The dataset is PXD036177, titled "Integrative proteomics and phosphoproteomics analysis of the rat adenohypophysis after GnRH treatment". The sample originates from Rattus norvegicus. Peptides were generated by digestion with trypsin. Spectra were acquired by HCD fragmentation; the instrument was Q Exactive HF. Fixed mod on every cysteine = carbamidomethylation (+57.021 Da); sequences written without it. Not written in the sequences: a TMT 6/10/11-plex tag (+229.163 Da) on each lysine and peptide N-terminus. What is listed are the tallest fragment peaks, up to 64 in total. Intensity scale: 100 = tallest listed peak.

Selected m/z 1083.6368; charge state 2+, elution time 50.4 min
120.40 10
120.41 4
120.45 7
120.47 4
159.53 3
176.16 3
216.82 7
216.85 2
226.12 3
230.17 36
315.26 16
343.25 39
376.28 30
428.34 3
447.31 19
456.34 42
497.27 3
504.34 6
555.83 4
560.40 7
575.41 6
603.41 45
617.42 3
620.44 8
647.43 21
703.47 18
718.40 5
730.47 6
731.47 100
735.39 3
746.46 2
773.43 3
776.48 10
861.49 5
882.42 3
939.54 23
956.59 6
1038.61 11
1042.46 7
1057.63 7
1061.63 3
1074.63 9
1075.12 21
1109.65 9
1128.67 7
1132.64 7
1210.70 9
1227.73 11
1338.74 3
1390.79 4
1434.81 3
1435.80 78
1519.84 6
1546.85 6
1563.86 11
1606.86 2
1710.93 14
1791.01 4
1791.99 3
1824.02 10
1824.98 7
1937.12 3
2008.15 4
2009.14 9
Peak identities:
- 376.28: y1
- 447.31: y2
- 560.40: y3
- 647.43: y4
- 776.48: y5
- 939.54: y6
- 1038.61: y7
- 1109.65: y8
- 1210.70: y9
- 1338.74: y10
- 1435.80: y11
- 718.40: y11++
- 1563.86: y12
- 1710.93: y13
- 1824.02: y14
- 343.25: b1
- 456.34: b2
- 603.41: b3
- 731.47: b4
- 956.59: b6
- 1057.63: b7
- 1128.67: b8
- 1227.73: b9
- 1390.79: b10
- 1519.84: b11
- 1606.86: b12
- 1791.01: b14
- 1546.85: y12-NH3
- 773.43: y12-H2O++
- 315.26: a1
- 428.34: a2
- 575.41: a3
- 703.47: a4
- 1074.63: precursor-H2O++
- 1075.12: precursor-NH3++
- 226.12: internal QP
- 497.27: internal PQTAV
- 230.17: cleaved tag
Proposed peptide: ILFQPQTAVYESLAK
ID confidence: firm, 99%
PTMs: only the fixed ones
Formula: C96[13C]8H166N20[15N]2O27
Precursor error: +4.1 ppm
Matched intensity: 84%
Bond coverage: 14 of 14
Observed mass: 2165.259 Da
Residues whose order the peaks leave open: none